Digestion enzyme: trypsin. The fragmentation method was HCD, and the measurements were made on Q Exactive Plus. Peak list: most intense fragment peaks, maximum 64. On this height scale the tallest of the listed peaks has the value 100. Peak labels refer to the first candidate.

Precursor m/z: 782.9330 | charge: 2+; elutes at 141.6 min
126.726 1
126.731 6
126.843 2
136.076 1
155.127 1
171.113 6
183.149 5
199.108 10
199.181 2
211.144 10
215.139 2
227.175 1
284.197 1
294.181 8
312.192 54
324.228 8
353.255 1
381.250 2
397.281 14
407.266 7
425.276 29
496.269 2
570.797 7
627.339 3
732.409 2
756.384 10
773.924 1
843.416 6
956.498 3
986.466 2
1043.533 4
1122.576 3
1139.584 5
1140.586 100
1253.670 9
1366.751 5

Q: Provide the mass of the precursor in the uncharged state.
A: (m/z − 1.00728) × 2 = 1563.851 Da.

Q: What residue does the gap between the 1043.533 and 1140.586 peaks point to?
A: Observed 97.053, residue mass 97.053, matched to proline (P).

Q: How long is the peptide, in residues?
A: Number of residues: 13.

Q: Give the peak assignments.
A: y1 +K(+8.01) (155.127); y3 +C(+125.05)L (496.269); y5 +PY (756.384); y6 +S (843.416); y7 +L (956.498); y8 +S (1043.533); y9 +P (1140.586); y9^2 (570.797); y10 +L (1253.670); y10^2 (627.339); y11 +L (1366.751); y12^2 +P (732.409); b2 +TP (199.108); b3 +L (312.192); b4 +L (425.276); y9-H2O (1122.576); b3-H2O (294.181); b4-H2O (407.266); a2 (171.113); a3 (284.197); a4 (397.281); parent-H2O^2 (773.924); internal PL-CO (183.149); internal LL-CO (199.181); internal PL (211.144); internal LL (227.175); internal PLL (324.228); imm. Y (136.076)

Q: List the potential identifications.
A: TPLLPSLSPYC(+125.05)LK(+8.01) 99%

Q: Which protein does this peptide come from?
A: Failed axon connections (fax, Q95RI5), residues 114 to 126.